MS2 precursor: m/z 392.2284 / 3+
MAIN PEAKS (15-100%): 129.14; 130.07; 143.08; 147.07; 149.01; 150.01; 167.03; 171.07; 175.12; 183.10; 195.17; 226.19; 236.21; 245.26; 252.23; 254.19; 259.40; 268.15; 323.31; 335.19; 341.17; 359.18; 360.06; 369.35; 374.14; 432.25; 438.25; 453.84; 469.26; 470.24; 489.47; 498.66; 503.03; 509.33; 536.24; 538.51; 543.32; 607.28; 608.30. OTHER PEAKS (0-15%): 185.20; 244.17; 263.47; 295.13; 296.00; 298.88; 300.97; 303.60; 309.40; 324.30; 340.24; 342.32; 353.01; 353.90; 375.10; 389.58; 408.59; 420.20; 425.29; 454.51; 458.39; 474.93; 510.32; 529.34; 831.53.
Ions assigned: no ion series assigned
Suggested sequence: no confident match
Neutral mass: 1173.663 Da

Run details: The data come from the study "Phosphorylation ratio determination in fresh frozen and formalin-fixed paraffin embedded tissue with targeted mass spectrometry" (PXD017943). The sample derives from Homo sapiens. Recorded for this sample: material: fresh frozen brain tissue; clinical group: normal brain. Measurements were performed with Orbitrap Fusion Lumos as the instrument. Low-resolution MS/MS; allow 0.5 m/z on fragment masses.